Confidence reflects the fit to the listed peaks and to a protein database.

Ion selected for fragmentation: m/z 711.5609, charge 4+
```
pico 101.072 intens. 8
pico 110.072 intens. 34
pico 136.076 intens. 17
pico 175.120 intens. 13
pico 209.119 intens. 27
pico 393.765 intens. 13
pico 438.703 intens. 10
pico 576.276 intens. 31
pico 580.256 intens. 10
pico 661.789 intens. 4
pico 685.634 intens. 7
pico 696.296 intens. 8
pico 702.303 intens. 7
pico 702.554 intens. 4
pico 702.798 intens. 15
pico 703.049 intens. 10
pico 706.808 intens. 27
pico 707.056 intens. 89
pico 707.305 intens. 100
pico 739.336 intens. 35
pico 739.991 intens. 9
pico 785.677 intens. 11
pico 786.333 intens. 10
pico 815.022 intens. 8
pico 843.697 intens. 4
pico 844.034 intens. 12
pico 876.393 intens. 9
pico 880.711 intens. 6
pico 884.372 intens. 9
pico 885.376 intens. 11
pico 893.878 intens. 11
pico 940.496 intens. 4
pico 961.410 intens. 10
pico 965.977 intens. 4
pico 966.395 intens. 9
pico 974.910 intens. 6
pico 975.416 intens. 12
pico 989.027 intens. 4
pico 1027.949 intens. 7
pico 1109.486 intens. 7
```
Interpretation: QGQSSHYGQTDRQDQSYHYGQTDR isolated at M+1
Confidence in the match: 85%
PTMs: none
Elemental formula: C116H168N40O45
Calculated mass: 2841.2087 Da
Explained intensity: 74%
Source protein: Repetin (RPTN, Q6XPR3)
Residues: 289-312
Order not shown by the fragments: Q1-Q3, G8-Y17, G20-D23
Peak annotations:
```
pico 101.072 intens. 8 "a1"
pico 110.072 intens. 34 "H immonium"
pico 136.076 intens. 17 "Y immonium"
pico 175.120 intens. 13 "y1"
pico 209.119 intens. 27 "unknown"
pico 393.765 intens. 13 "unknown"
pico 438.703 intens. 10 "y7(2+)"
pico 576.276 intens. 31 "y5"
pico 580.256 intens. 10 "unknown"
pico 661.789 intens. 4 "unknown"
pico 685.634 intens. 7 "y17(3+)"
pico 696.296 intens. 8 "unknown"
pico 702.303 intens. 7 "unknown"
pico 702.554 intens. 4 "unknown"
pico 702.798 intens. 15 "unknown"
pico 703.049 intens. 10 "unknown"
pico 706.808 intens. 27 "precursor-H2O(4+)"
pico 707.056 intens. 89 "precursor-NH3(4+)"
pico 707.305 intens. 100 "precursor-NH3(4+) 13C"
pico 739.336 intens. 35 "y6"
pico 739.991 intens. 9 "y18(3+)"
pico 785.677 intens. 11 "y19(3+)"
pico 786.333 intens. 10 "b14-NH3(2+)"
pico 815.022 intens. 8 "unknown"
pico 843.697 intens. 4 "y21(3+)"
pico 844.034 intens. 12 "y21(3+) 13C"
pico 876.393 intens. 9 "y7"
pico 880.711 intens. 6 "unknown"
pico 884.372 intens. 9 "unknown"
pico 885.376 intens. 11 "unknown"
pico 893.878 intens. 11 "b16-NH3(2+)"
pico 940.496 intens. 4 "unknown"
pico 961.410 intens. 10 "unknown"
pico 965.977 intens. 4 "unknown"
pico 966.395 intens. 9 "unknown"
pico 974.910 intens. 6 "b17-H2O(2+)"
pico 975.416 intens. 12 "b17-NH3(2+)"
pico 989.027 intens. 4 "unknown"
pico 1027.949 intens. 7 "y17(2+)"
pico 1109.486 intens. 7 "y18(2+)"
```

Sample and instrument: organism=Homo sapiens. Recorded for this sample: material: stimulated saliva; extract: LysC and trypsin digest; method: nano-LC C18 reversed phase, Q Exactive HF, top12 DDA HCD. Enzyme used for proteolysis: trypsin. The peptide ions were fragmented by HCD.